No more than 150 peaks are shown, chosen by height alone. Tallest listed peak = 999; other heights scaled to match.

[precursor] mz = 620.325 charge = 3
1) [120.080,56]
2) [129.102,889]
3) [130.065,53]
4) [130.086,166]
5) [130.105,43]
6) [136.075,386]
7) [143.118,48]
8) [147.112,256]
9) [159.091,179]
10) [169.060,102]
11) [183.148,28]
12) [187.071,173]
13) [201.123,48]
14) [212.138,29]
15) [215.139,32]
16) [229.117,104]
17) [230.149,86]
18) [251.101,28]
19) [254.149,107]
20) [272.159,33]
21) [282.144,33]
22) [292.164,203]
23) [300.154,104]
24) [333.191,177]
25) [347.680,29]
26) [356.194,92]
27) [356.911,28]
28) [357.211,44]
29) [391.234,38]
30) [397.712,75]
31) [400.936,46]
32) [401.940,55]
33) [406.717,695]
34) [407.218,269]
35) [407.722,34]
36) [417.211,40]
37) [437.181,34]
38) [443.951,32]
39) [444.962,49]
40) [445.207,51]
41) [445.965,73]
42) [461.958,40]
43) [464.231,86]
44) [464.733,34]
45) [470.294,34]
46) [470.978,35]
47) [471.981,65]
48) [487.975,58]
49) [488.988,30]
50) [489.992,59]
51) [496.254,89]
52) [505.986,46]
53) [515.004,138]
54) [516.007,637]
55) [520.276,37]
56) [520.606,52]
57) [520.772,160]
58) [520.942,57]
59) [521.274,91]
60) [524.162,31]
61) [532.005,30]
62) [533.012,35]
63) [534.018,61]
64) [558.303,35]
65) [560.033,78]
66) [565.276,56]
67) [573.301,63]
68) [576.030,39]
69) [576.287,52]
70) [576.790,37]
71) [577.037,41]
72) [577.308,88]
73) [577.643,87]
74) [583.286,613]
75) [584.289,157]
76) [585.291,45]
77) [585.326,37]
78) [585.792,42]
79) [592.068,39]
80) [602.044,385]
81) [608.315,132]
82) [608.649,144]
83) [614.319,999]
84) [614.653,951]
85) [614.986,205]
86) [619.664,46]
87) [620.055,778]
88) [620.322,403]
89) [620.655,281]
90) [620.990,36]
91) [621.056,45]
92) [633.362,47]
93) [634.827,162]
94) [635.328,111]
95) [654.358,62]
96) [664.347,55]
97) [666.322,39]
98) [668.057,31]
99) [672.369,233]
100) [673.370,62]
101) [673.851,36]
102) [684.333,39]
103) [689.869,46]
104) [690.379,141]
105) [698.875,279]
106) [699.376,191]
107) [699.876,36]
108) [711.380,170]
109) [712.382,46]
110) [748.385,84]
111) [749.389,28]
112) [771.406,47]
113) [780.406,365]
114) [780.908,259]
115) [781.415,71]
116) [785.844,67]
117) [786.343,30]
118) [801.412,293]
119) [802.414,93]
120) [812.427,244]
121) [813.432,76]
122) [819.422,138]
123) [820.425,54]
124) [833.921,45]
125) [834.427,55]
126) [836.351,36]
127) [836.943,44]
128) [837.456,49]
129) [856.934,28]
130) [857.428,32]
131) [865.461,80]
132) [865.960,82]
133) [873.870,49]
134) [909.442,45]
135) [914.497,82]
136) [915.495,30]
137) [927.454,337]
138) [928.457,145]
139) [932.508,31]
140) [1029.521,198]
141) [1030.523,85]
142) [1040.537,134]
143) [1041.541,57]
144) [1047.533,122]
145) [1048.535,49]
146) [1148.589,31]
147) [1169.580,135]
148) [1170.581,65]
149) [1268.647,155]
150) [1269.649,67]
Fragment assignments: y1-H2O+ = 129.10; y1-NH3+ = 130.09; y1-H2O+ 13C = 130.11; imm Y = 136.08; y1+ = 147.11; imm W = 159.09; b2-H2O+ = 169.06; b2+ = 187.07; int VE-CO = 201.12; int TK-H2O = 212.14; int VE = 229.12; int TK = 230.15; int SY = 251.10; a3+ = 272.16; b3-H2O+ = 282.14; int YK = 292.16; b3+ = 300.15; y2+ = 333.19; y5-NH3++ = 347.68; y5++ = 356.19; int KVE = 357.21; int YKV = 391.23; y6-H2O++ = 397.71; y6++ = 406.72; y6++ 13C = 407.22; y6++ 13C2 = 407.72; int SYW = 437.18; b4-H2O+ = 445.21; y7++ = 464.23; y7++ 13C = 464.73; int KVEI = 470.29; y3+ = 496.25; int YKVE = 520.28; y12+++ = 520.61; y8++ = 520.77; y12+++ 13C = 520.94; y12+++ 13C2 = 521.27; y13+++ = 558.30; y4-H2O+ = 565.28; b5-H2O+ = 573.30; y9-H2O++ = 576.29; y9-H2O++ 13C = 576.79; y14+++ = 577.31; y14+++ 13C = 577.64; y4+ = 583.29; y4+ 13C = 584.29; y4+ 13C2 = 585.29; p-H2O+++ = 614.32; p-H2O+++ 13C = 614.65; p-H2O+++ 13C2 = 614.99; p+++ = 620.32; p+++ 13C = 620.66; p+++ 13C2 = 620.99; y10++ = 634.83; y10++ 13C = 635.33; b6-H2O+ = 672.37; b6-H2O+ 13C = 673.37; y11-H2O++ = 689.87; b6+ = 690.38; y11++ = 698.88; y11++ 13C = 699.38; y11++ 13C2 = 699.88; y5+ = 711.38; y5+ 13C = 712.38; y12-H2O++ = 771.41; y12++ = 780.41; y12++ 13C = 780.91; y12++ 13C2 = 781.42; b7-H2O+ = 801.41; b7-H2O+ 13C = 802.41; y6+ = 812.43; y6+ 13C = 813.43; b7+ = 819.42; b7+ 13C = 820.43; y13++ = 836.94; b14++ = 856.93; y14++ = 865.46; y14++ 13C = 865.96; y7-H2O+ = 909.44; b8-H2O+ = 914.50; b8-H2O+ 13C = 915.50; y7+ = 927.45; y7+ 13C = 928.46; b8+ = 932.51; b9-H2O+ = 1029.52; b9-H2O+ 13C = 1030.52; y8+ = 1040.54; y8+ 13C = 1041.54; b9+ = 1047.53; b9+ 13C = 1048.54; b10+ = 1148.59; y9+ = 1169.58; y9+ 13C = 1170.58; y10+ = 1268.65; y10+ 13C = 1269.65
Top hit: EGIYKVEIDTKSYWK
Certainty: moderate, 65%
Next best: EGLYKVELDTKSYWK (very low, 30%)
I/L variants: identical fragment masses.

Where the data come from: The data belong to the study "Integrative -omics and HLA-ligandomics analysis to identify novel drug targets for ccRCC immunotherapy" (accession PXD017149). Species sampled: Homo sapiens. Sample conditions: material: tumor tissue; clinical group: clear cell renal cell carcinoma; extract: HLA class II peptides (Tü39 and L243 immunoprecipitation). No digest: the peptides were measured without adding a protease. How were the spectra acquired? On LTQ Orbitrap, using HCD.